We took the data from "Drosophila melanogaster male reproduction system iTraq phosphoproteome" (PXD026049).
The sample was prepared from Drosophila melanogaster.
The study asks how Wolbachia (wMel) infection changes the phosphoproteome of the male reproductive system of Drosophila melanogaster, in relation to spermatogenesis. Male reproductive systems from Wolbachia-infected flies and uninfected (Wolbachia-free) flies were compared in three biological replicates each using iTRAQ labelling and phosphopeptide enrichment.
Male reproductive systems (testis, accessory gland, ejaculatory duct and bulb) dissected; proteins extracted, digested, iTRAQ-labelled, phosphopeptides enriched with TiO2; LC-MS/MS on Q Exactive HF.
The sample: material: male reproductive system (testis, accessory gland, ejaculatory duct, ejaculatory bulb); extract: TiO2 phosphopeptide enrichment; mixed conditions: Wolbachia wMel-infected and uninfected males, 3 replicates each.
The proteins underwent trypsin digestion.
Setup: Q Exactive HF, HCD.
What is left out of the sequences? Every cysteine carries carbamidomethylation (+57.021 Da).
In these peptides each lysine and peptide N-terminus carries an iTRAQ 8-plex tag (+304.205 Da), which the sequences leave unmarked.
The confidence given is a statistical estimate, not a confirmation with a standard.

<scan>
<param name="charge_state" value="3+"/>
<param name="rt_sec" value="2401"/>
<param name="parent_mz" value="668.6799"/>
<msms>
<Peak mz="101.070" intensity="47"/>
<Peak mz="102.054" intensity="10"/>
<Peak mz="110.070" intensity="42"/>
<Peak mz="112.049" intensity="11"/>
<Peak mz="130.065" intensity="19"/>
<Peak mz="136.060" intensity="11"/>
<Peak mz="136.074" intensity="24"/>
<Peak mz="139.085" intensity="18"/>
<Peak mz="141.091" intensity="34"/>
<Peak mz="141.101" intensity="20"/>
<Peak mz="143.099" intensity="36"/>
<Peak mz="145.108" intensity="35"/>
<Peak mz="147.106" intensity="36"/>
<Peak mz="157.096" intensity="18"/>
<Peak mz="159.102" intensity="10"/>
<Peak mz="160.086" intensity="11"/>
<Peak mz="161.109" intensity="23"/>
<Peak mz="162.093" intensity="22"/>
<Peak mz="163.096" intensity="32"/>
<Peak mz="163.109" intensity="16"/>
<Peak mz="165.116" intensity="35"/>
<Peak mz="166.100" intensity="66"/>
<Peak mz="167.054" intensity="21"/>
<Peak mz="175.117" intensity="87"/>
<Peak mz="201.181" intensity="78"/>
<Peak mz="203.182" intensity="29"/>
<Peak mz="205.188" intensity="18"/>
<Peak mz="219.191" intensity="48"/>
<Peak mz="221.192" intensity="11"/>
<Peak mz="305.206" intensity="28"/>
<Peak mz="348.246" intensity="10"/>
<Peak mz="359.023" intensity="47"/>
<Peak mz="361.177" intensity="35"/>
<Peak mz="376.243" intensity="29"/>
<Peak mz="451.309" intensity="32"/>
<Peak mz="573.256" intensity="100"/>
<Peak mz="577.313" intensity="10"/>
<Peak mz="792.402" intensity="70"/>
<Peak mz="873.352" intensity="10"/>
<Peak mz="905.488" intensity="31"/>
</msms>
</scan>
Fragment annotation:
imm(Q) 101.070
y(1) 175.117
tag ion 305.206
a(1) 348.246
y(3) 361.177
b(1) 376.243
y(5) 573.256
b(3) 577.313
b(5) 792.402
y(8) 873.352
b(6) 905.488
Candidate peptides:
1. ANSSQIILANDPDADR (confidence 90%)
Calculated monoisotopic mass: 2003.0227 Da
Precursor mass error: -2.4 ppm
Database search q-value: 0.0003
Protein: AT28824p (Pgm2a, Q86NU8)
Taxon: Drosophila melanogaster
Observed mass: 2003.018 Da
Order taken from the database: N2-S3, S4-Q5, A9-D11, P12-D13, A14-D15